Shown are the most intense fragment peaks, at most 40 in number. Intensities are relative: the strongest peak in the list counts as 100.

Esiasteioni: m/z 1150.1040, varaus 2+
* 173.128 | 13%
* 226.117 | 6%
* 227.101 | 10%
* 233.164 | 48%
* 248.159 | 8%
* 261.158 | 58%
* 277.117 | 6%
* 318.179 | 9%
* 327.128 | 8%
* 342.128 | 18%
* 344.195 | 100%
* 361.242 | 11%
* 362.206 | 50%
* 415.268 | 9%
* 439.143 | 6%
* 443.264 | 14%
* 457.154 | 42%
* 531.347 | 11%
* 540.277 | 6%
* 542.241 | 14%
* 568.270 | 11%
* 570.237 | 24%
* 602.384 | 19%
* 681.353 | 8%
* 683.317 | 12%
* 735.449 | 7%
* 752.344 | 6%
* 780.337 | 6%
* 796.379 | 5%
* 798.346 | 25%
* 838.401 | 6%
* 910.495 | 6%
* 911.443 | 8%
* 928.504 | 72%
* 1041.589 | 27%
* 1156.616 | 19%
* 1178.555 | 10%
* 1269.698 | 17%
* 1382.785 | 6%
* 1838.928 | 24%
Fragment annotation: y2 (248.159); y3 (361.242); y5 (531.347); y6 (602.384); y9 (928.504); y10 (1041.589); y11 (1156.616); y12 (1269.698); y13 (1382.785); y17 (1838.928); b2 (261.158); b3 (362.206); y9-H2O (910.495); b3-H2O (344.195); b4-H2O (443.264); a2 (233.164); int PE (227.101); int PND (327.128); int PED (342.128); int PEDD (457.154); int PNDAGI (568.270); int PEDDI (570.237); int PEDDII (683.317)
Candidate sequences:
#1 FITVPEDDIIDLPNDAGILTK (confidence 0.95)
Molecular formula: C104H167N23O35 | Error: -2.6 ppm | Explained intensity: 80% | Bond coverage: 12 of 20 | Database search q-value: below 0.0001 | From protein: Uncharacterized protein (NITMOv2_1318, A0A0K2G9U9) | Location: 47-67 | Precursor neutral mass: 2298.193 Da

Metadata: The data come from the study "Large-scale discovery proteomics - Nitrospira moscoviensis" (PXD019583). The material is from Nitrospira moscoviensis. Soluble proteins: bead/sonication lysis, TCA precipitation, urea, DTT/IAM, trypsin, high pH RP fractionation (8 fractions). Membranes: French press, ultracentrifugation, DDM solubilisation, LysC/trypsin/chymotrypsin digests, Oasis HLB. Nano-LC DDA on Q Exactive Plus, duplicate injections. The sample: run type: fraction series; strain: M-1; genome: NZ_CP011801.1; material: cells; medium: NOB mineral salts medium with nitrite; setting: membrane bioreactor, steady state; extract: soluble protein fraction, high pH reversed-phase fractionated; fraction: high pH fraction 6. The digestion used trypsin.